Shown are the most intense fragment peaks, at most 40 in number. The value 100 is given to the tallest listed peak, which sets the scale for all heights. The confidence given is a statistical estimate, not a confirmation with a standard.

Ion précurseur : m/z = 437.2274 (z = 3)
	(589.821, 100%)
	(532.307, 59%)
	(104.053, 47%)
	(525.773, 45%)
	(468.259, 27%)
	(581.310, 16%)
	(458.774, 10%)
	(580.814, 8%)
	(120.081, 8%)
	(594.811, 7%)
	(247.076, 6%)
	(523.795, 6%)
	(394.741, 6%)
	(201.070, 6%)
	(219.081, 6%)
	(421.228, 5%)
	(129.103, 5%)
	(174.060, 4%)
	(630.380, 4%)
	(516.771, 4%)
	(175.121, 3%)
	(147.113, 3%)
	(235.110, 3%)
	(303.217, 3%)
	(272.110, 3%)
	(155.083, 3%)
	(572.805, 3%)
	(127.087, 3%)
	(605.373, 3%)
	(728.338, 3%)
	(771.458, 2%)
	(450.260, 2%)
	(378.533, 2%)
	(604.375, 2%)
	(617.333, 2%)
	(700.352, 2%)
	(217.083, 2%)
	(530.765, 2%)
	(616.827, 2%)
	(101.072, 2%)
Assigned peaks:
| m/z | ion |
|---|---|
| 589.821 | y9++ |
| 532.307 | y8++ |
| 104.053 | imm(M) |
| 581.310 | y9-NH3++ |
| 458.774 | y7++ |
| 580.814 | y9-H2O++ |
| 120.081 | imm(F) |
| 247.076 | b2 |
| 523.795 | y8-NH3++ |
| 394.741 | y6++ |
| 219.081 | a2 |
| 129.103 | y1-H2O |
| 147.113 | y1 |
| 303.217 | y2 |
| 771.458 | y6-NH3 |
| 450.260 | y7-NH3++ |
| 101.072 | imm(Q) |
First choice: MDFQSRLERK - very likely, 90%
PTMs: none
Chemical formula: C55H92N18O17S
Monoisotopic mass: 1308.6609 Da
Error: -0.4 ppm
Bonds covered: 6 of 9
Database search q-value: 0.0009
Protein's organism: Acididesulfobacillus acetoxydans
Observed mass: 1308.660 Da

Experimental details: Source organism: Acididesulfobacillus acetoxydans. Experimental condition: strain: DSM 29876; material: cells; medium: anoxic basal medium with glycerol and yeast extract; time: mid-exponential phase; treatment: sulfate as electron acceptor (20 mM sulfate). The peptides come from proteins digested with trypsin. Precursors were fragmented using HCD; instrument: Orbitrap Exploris 480.